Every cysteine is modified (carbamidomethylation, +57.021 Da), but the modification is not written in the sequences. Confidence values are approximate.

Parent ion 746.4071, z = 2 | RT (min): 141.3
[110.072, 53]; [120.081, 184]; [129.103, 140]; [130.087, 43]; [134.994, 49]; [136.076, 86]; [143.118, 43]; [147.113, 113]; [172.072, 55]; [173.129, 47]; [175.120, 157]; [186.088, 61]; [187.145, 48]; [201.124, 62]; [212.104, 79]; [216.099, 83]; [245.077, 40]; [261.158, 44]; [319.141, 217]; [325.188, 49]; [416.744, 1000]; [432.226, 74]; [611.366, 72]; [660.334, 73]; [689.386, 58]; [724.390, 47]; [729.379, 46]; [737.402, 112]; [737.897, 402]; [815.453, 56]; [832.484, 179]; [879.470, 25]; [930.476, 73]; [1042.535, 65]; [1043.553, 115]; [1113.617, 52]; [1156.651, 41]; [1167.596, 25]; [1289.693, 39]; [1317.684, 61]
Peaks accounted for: 120.081 is immonium F, 172.072 is b2, 173.129 is internal TV-CO, 175.120 is y1, 201.124 is internal TV, 261.158 is internal FL, 319.141 is b3, 416.744 is y7++, 432.226 is b4, 611.366 is y5-NH3, 660.334 is b6, 689.386 is y12++, 737.402 is p-H2O++, 737.897 is p-NH3++, 815.453 is y7-NH3, 832.484 is y7, 930.476 is y8-NH3, 1156.651 is y10-NH3, 1317.684 is b12
Peptide: NGFLLDGFPRTVR (0.99)
Formula: C68H106N20O18
Monoisotopic mass: 1490.7994 Da
Precursor mass error: +0.2 ppm
Bonds covered: 6 of 12
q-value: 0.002
Protein's organism: Mus musculus
Measured neutral mass: 1490.800 Da
Stretches of unproven order: L5-D6, G7-V12

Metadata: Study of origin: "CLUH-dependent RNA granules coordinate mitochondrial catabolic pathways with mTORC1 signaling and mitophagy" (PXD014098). Biological source: Mus musculus. The sample: material: primary hepatocytes; genotype: liver-specific Cluh knockout. The digestion used trypsin. Run on Q Exactive, fragmented with HCD.